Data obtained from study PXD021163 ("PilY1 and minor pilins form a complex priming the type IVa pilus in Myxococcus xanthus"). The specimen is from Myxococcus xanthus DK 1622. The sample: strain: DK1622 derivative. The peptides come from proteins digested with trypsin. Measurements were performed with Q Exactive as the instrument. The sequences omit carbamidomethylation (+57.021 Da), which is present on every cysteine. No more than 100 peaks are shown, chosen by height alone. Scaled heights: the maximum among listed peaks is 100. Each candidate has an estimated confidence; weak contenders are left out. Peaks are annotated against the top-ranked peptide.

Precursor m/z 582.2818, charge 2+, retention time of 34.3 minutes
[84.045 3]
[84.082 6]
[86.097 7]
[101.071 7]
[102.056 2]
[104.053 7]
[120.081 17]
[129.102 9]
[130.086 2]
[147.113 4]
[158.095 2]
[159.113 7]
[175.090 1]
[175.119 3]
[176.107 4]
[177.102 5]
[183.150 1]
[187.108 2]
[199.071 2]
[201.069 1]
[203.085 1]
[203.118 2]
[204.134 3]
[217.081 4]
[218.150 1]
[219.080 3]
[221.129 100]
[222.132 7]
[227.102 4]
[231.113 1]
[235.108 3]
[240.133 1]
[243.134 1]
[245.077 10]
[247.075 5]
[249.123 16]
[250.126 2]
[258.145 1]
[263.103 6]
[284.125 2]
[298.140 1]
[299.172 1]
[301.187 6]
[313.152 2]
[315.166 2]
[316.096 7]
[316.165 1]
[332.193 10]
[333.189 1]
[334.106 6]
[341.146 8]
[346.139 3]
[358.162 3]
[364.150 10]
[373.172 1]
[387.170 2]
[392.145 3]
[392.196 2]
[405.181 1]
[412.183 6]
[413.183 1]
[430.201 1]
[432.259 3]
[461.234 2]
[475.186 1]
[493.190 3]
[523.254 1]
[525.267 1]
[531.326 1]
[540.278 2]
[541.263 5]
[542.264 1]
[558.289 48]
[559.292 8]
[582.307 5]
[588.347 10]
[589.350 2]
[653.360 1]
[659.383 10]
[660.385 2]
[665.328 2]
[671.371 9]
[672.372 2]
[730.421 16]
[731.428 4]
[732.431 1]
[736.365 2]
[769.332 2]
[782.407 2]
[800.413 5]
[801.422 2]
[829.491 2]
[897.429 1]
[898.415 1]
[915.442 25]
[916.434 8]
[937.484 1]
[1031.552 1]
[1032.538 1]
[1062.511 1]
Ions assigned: a2 = 221.129; y5 = 558.289; y8 = 915.442; F immonium = 120.081; b2 = 249.123; b3 = 364.150; y3 = 332.193; int. DE = 245.077; y1-18 = 129.102; y6 = 671.371; y5 iso1 = 559.292; int. PEN = 341.146; L/I immonium = 86.097; a2 iso1 = 222.132; K-17 immonium = 84.082; int. FD = 263.103; int. PENA = 412.183; y7 = 800.413; y5-17 = 541.263; int. PE = 227.102; y1 = 147.113; int. DE-28 = 217.081; int. DEL = 358.162; b4 = 493.190; E-18 immonium = 84.045; int. FDE = 392.145; int. FD-28 = 235.108; b3-18 = 346.139; y7-18 = 782.407; y3-17 = 315.166; y5-18 = 540.278; y7-17^2 = 392.196; y4 = 461.234; y7 iso1 = 801.422; y1-17 = 130.086; y6 iso1 = 672.372; E immonium = 102.056; b2 iso1 = 250.126; y2 = 218.150; int. PENA iso1 = 413.183; int. EL = 243.134; y8-17 = 898.415; y6-18 = 653.360; y9 = 1062.511; b2-18 = 231.113; y5-17 iso1 = 542.264; y8-18 = 897.429; b4-18 = 475.186
Assignment: TFDELPENAK (confident)
Calculated monoisotopic mass: 1162.5506 Da
Mass error: -1.3 ppm
Bonds covered: 9 of 9
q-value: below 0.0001
Protein: Adenylosuccinate synthetase (purA, Q1D936)
Location: 392-401
Taxon: Myxococcus xanthus
Residues the ladder does not order: none